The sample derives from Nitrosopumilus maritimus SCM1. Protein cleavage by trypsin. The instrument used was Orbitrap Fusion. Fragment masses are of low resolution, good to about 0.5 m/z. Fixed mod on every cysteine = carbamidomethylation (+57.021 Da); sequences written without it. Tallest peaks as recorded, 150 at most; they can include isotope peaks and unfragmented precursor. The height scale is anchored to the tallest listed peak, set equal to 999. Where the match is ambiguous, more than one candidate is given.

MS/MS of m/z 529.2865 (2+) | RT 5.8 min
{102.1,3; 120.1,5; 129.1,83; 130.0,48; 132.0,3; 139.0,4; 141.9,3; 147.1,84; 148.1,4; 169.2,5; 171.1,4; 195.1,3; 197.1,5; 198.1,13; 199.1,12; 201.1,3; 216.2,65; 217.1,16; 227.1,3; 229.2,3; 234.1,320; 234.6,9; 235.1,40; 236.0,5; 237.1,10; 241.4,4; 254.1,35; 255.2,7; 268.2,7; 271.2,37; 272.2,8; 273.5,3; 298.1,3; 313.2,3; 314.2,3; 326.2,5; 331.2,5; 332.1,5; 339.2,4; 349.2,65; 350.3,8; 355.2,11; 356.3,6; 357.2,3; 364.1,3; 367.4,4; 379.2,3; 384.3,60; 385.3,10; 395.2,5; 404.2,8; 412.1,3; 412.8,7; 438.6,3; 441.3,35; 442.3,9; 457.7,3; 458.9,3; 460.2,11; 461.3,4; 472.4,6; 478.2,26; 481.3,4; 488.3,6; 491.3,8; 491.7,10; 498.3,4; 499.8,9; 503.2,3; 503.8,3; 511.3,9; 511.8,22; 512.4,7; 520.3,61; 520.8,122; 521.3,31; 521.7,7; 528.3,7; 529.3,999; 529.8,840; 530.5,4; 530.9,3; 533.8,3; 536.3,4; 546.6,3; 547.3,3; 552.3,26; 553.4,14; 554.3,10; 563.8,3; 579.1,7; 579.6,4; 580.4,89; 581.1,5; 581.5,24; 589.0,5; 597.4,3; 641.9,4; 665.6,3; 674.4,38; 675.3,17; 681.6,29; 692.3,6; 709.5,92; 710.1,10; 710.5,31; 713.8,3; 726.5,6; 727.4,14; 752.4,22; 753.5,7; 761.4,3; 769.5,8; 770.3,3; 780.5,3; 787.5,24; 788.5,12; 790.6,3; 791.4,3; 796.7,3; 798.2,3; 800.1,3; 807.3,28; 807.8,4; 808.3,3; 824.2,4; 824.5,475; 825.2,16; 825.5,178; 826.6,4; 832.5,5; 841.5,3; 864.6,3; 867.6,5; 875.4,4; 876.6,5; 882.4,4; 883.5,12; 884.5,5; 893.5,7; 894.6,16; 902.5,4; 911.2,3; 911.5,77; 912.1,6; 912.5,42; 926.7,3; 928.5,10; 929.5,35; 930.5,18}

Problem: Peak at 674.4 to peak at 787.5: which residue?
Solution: Gap 113.1: leucine or isoleucine (L/I), residue mass 113.1.

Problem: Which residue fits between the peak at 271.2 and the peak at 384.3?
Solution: They sit 113.1 apart, and that matches leucine or isoleucine (L/I) (residue mass 113.1).

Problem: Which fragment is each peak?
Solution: y1-H2O (129.1), y1 (147.1), y2-H2O (216.2), y2 (234.1), b2-NH3 (254.1), b2 (271.2), y3 (349.2), y3 13C (350.3), b3 (384.3), b3 13C (385.3), y4-H2O (460.2), y4-H2O 13C (461.3), y4 (478.2), parent-H2O++ (520.3), a5 (552.3), b5 (580.4), y6 (674.4), y6 13C (675.3), b6 (709.5), y7 (787.5), y7 13C (788.5), b7 (824.5), a8 (883.5), b8-NH3 (894.6), b8 (911.5)

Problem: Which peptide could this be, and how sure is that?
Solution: NRLPVEDSK
Assignment confidence: 99%

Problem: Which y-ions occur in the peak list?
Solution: y1, y2, y3, y4, y6 and y7.

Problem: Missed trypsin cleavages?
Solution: 1 (after R2).

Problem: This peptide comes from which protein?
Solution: Peptidyl-prolyl cis-trans isomerase (Nmar_1730, A9A2U9), residues 167 to 175.